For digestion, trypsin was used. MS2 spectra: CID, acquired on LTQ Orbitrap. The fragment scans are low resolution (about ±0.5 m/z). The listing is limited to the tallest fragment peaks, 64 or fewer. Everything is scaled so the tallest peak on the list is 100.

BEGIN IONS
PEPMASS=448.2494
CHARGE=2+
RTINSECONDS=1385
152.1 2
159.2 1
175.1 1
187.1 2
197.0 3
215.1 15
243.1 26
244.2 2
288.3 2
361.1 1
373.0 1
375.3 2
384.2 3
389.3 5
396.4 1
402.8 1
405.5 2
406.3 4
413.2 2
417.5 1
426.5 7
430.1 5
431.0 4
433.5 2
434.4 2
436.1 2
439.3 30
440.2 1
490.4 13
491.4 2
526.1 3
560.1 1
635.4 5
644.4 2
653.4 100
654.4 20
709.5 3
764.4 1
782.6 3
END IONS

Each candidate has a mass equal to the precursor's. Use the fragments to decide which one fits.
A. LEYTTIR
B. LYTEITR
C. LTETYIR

A (LEYTTIR). Ion matches (b and y): 8 for A, 3 for B and 4 for C.

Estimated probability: 99%
What each peak is:
- y5, 653.4
- prec-H2O 2+, 439.3
- b2, 243.1
- y5 isotope, 654.4
- a2, 215.1
- y4, 490.4
- y3, 389.3
- y5-H2O, 635.4
- b3, 406.3
- y6, 782.6
- y2, 288.3
- y4 isotope, 491.4